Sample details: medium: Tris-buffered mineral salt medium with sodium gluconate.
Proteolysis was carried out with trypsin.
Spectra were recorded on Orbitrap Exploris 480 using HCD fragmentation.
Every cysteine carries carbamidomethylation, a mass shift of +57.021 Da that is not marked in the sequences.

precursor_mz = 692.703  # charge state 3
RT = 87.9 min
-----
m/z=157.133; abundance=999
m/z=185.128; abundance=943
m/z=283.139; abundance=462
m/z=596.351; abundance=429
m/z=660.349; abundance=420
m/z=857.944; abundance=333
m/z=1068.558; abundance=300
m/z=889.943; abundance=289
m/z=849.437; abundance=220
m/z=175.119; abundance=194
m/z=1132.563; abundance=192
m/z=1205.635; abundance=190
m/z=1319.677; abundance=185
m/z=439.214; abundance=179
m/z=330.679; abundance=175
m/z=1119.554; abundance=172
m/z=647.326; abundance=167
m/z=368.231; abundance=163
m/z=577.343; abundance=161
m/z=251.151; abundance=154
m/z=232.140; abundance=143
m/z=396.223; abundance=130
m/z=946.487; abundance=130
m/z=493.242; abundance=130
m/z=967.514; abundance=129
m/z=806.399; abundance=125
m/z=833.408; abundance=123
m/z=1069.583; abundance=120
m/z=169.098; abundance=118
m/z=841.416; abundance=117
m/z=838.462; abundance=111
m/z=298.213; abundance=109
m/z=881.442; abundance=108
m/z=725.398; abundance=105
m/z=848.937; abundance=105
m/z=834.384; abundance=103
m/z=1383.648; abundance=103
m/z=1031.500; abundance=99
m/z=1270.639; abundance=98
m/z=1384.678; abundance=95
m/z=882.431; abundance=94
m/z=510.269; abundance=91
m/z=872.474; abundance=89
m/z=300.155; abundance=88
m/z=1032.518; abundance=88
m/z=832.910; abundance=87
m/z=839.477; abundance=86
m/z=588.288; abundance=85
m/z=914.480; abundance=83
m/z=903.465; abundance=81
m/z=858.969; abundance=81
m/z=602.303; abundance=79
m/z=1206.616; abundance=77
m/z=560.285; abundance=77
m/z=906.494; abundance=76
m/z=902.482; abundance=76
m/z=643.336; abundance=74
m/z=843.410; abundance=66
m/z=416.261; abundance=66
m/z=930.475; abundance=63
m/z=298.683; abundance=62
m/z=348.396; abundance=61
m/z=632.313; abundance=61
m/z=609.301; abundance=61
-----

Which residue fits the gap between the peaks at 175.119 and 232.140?
That is a gap of 57.021, so it matches glycine (G) (residue mass 57.021).

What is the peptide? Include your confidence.
AIIPANINHTELEPM[Oxidation]AIGR (confidence 0.99)

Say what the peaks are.
175.119 y1, 232.140 y2, 416.261 y4, 660.349 y6, 330.679 y6 2+, 902.482 y8, 1132.563 y10, 841.416 y15 2+, 889.943 y16 2+, 946.487 y17 2+, 185.128 b2, 298.213 b3, 596.351 y6-CH4SO, 967.514 y9-CH4SO, 1319.677 y12-CH4SO, 832.910 y15-NH3 2+, 857.944 y16-CH4SO 2+, 881.442 y16-NH3 2+, 157.133 a2, 169.098 internal-PA, 283.139 internal-PAN, 396.223 internal-IPAN, 510.269 internal-PANIN, 647.326 internal-PANINH, 833.408 y15-NH3 2+ isotope

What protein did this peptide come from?
Phosphomethylpyrimidine synthase (thiC, Q1LS28), residues 210 to 228.

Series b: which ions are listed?
b2 and b3.

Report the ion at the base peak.
The peak at m/z 157.133 is assigned to a2, which represents the first 2 residues (AI), charge 1+, minus CO.

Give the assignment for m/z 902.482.
The ion at m/z 902.482 is y8, corresponding to the last 8 residues (LEPMAIGR), charge 1+.